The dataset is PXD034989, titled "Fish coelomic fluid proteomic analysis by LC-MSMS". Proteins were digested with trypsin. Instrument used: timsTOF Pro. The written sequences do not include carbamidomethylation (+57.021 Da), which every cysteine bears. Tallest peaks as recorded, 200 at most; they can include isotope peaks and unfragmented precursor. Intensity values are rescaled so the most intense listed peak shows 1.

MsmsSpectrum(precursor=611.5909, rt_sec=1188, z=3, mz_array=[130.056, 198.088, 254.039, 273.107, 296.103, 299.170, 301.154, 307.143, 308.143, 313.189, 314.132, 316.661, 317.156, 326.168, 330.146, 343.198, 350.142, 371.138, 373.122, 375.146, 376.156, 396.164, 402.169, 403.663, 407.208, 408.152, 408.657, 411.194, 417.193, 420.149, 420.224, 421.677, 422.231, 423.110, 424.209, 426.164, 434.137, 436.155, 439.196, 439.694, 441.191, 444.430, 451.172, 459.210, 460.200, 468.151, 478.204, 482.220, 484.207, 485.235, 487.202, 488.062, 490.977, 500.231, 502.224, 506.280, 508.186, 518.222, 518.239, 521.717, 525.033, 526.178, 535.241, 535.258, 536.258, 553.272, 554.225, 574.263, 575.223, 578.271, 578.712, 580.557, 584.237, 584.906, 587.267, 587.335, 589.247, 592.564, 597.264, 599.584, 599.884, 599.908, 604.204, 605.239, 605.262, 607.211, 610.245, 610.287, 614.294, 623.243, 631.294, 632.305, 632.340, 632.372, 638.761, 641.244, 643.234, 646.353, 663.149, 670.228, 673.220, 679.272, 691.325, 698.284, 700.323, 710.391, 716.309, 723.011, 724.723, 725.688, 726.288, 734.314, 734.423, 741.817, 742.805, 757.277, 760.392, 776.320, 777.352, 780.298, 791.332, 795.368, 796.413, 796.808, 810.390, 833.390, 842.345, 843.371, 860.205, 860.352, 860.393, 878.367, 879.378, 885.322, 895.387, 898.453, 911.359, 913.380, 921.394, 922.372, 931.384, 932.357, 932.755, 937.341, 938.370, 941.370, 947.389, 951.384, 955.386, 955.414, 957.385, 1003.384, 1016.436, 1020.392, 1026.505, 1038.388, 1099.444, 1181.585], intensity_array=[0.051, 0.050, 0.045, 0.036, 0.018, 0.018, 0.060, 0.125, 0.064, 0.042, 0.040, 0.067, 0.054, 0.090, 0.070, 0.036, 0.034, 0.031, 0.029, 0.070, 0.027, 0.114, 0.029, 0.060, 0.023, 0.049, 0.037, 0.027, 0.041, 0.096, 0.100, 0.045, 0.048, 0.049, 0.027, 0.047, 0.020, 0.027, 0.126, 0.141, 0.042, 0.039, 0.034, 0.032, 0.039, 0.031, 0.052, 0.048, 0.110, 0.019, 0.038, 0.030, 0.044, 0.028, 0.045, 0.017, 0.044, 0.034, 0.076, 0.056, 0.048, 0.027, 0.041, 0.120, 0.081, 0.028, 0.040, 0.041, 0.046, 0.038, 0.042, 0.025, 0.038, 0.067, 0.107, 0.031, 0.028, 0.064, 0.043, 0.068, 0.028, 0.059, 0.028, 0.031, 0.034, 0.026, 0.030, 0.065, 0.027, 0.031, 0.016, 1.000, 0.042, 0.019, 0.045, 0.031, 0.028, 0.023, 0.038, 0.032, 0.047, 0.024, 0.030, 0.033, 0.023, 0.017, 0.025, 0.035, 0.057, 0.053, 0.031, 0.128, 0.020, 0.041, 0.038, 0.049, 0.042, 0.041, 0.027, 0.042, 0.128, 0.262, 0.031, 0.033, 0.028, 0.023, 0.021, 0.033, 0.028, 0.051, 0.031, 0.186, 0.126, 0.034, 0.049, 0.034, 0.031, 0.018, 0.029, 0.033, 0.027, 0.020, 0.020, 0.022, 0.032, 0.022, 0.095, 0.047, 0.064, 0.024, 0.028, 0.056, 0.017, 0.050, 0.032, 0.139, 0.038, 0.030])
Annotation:
307.14  y2 +CK
420.22  y3 +L
535.26  y4 +D
632.31  y5 +P
316.66  y5++
795.37  y6 +Y
955.39  y7 +C
478.20  y7++
521.72  y8++ +S
1099.44  y9 +G
417.19  b3 +KCQ
518.24  b4 +T
605.26  b5 +S
734.31  b6 +E
791.33  b7 +G
396.16  b7++
878.37  b8 +S
439.69  b8++
1038.39  b9 +C
518.22  y4-NH3
614.29  y5-H2O
777.35  y6-H2O
938.37  y7-NH3
500.23  b4-H2O
587.27  b5-H2O
716.31  b6-H2O
860.35  b8-H2O
1020.39  b9-H2O
641.24  b11-NH3++
326.17  PDL internal
468.15  GSCY internal
508.19  SCYP internal
536.26  y4 isotope
879.38  b8 isotope
Match: KCQTSEGSCYPDLCK
Estimated probability: 99%
Lower-ranked matches: n/a
Modifications: only the fixed ones | Chemical formula: C73H117N21O28S3 | Error: -1.7 ppm | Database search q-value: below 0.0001 | Measured neutral mass: 1831.751 Da | Order taken from the database: K1-Q3, C14-K15